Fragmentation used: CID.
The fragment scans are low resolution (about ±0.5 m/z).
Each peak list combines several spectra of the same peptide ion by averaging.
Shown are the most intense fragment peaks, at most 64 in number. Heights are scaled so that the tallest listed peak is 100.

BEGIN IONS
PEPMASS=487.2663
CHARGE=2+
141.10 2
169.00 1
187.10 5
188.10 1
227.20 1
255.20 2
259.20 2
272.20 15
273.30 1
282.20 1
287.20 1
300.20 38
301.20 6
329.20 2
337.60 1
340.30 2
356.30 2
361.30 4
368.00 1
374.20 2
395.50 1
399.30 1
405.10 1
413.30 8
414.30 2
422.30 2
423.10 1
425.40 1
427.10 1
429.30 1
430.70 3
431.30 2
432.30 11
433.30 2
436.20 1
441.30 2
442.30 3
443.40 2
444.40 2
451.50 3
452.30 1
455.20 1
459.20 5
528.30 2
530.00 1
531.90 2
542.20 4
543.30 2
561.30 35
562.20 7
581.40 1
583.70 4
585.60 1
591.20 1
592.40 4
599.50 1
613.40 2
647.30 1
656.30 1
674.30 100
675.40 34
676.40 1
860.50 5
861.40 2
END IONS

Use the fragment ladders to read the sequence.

The precursor ion (m/z 487.2663, charge 2+) has a neutral mass of 972.518 Da.

Reading the y ions from the C-terminus, with water plus a proton (19.018) as the start:
y2 361.30: +342.28 = possibly R + W
y3 432.30: +71.00 = A
y4 561.30: +129.00 = E
y5 674.30: +113.00 = L/I
y6 860.50: +186.20 = W
Mass difference, last y ion to MH+: 113.03 = L/I

Stepping through the b ions from the N-terminus, beginning from a proton (1.007):
b2 300.20: +299.19 = possibly L/I + W
b3 413.30: +113.10 = L/I
b4 542.20: +128.90 = E
b5 613.40: +71.20 = A
Between the last b ion and the whole peptide (MH+ - H2O): 342.11 = possibly R + W

Putting the steps together: LWLEA<342.28>. This is not a full sequence. Leu and Ile weigh the same, so both are written L.

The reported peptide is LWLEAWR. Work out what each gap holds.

WR weighs 342.180, for the gap of 342.28.
The whole peptide comes to 972.518 Da, against 972.518 measured.

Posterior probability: 99%
Peak labels: a2 = 272.20; b2 = 300.20; y2 = 361.30; b3 = 413.30; y6++ = 430.70; y3 = 432.30; y3 isotope = 433.30; b4 = 542.20; y4 = 561.30; y4 isotope = 562.20; b5 = 613.40; y5 = 674.30; y5 isotope = 675.40; y6 = 860.50; y6 isotope = 861.40